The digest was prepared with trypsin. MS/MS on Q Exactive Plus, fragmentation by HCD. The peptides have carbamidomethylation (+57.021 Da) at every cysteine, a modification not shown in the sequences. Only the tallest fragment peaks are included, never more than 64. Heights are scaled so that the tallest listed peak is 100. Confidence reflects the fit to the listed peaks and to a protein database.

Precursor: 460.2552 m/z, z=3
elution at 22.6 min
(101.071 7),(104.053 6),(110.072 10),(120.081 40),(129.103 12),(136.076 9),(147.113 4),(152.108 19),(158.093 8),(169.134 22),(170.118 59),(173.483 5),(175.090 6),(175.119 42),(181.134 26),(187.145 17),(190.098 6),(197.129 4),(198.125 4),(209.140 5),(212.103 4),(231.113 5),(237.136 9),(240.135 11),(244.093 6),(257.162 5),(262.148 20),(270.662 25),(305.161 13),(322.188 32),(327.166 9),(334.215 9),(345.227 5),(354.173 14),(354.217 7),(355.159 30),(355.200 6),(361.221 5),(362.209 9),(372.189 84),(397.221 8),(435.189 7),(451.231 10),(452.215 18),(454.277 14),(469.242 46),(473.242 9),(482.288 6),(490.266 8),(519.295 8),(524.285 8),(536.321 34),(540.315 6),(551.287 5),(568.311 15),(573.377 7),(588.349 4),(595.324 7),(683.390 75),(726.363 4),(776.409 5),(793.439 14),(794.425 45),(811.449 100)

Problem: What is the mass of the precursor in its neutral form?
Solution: Computed: 1377.744 Da. Method: (m/z − 1.00728) × 3.

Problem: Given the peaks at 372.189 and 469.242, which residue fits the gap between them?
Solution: Between the peaks lies a gap of 97.053, matching proline (P), for which the residue mass is 97.053.

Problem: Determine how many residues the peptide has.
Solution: Number of residues: 10.

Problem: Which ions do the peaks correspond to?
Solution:
m/z 175.119: y1
m/z 322.188: y2
m/z 536.321: y3
m/z 683.390: y4
m/z 811.449: y5
m/z 372.189: b3
m/z 469.242: b4
m/z 568.311: b5
m/z 158.093: y1-NH3
m/z 305.161: y2-NH3
m/z 519.295: y3-NH3
m/z 794.425: y5-NH3
m/z 240.135: b2-H2O
m/z 355.159: b3-NH3
m/z 451.231: b4-H2O
m/z 452.215: b4-NH3
m/z 551.287: b5-NH3
m/z 540.315: a5
m/z 169.134: int(PV-CO)
m/z 197.129: int(PV)
m/z 212.103: int(NP)
m/z 244.093: int(EN)
m/z 334.215: int(FK(+86.04)-CO)
m/z 362.209: int(FK(+86.04))
m/z 490.266: int(QFK(+86.04))
m/z 101.071: immonium Q
m/z 120.081: immonium F

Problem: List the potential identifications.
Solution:
- KENPVQFK(+86.04)FR (prob. 0.90)

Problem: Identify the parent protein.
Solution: Ezrin (Ezr, P26040), residues 72 to 81.

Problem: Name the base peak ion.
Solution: The ion y5 accounts for m/z 811.449: the last 5 residues (QFKFR), charge 1+.

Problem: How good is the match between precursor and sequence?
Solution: That is an error of +2.4 ppm, since the calculated m/z is 460.2541.